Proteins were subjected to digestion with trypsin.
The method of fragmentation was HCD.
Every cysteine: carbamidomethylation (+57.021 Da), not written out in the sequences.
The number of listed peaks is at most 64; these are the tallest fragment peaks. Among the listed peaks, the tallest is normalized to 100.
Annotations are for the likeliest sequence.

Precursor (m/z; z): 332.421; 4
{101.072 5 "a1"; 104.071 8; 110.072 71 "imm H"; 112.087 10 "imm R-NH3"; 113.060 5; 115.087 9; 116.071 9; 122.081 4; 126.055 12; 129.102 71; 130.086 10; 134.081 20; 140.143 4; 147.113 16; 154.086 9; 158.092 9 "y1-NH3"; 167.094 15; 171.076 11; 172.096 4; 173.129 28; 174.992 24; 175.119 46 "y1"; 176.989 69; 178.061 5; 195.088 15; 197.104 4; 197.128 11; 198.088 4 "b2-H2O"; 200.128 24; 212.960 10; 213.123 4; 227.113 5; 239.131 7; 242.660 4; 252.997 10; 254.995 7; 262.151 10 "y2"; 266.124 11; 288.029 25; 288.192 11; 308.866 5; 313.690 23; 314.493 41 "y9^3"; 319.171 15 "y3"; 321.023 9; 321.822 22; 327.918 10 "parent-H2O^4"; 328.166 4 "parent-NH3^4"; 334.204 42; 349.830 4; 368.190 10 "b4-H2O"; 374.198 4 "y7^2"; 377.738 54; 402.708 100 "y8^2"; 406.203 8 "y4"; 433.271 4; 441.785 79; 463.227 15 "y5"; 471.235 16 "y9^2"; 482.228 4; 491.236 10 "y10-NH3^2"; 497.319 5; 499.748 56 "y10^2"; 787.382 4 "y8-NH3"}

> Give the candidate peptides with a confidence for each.
QSLGHGRQGSGSR (prob. 99%)